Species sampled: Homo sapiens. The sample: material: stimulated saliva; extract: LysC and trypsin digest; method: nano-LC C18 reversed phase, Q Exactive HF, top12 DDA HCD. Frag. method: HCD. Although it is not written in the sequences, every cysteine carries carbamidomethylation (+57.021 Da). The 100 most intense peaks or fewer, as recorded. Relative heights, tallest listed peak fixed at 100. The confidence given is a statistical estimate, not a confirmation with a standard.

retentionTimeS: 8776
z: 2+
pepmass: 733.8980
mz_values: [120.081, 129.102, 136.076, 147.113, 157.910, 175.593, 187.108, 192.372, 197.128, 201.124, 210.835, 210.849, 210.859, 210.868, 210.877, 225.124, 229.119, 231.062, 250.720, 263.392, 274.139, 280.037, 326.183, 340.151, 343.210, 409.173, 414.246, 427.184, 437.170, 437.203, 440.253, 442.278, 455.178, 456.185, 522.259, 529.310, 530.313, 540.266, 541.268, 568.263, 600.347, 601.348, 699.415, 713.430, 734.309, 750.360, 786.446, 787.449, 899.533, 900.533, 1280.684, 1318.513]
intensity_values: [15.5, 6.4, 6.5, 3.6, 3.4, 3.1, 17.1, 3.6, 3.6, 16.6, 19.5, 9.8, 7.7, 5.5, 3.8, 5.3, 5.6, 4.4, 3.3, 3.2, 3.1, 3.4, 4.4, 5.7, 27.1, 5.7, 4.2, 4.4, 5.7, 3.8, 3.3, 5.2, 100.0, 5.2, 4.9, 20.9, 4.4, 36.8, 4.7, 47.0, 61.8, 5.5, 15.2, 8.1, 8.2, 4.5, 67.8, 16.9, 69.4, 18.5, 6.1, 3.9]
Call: [Gln->pyro-Glu]-QIDDILSVASVRPA - 99%
Precursor error: +2.6 ppm | Share of listed intensity explained: 80% | Protein match: Aldo-keto reductase family 1 member A1 (AKR1A1, P14550) | Protein positions: 168-181 | Precursor neutral mass: 1465.781 Da
Ions assigned: 187.108 = y2, 197.128 = a2, 201.124 = LS internal, 225.124 = b2, 229.119 = ID internal, 231.062 = DD internal, 326.183 = y3-NH3, 340.151 = b3, 343.210 = y3, 414.246 = ASVR internal, 427.184 = a4, 437.170 = b4-H2O, 442.278 = y4, 455.178 = b4, 456.185 = b4 M+1, 529.310 = y5, 530.313 = y5 M+1, 540.266 = a5, 541.268 = a5 M+1, 568.263 = b5, 600.347 = y6, 601.348 = y6 M+1, 699.415 = y7, 786.446 = y8, 787.449 = y8 M+1, 899.533 = y9, 900.533 = y9 M+1, 1280.684 = b12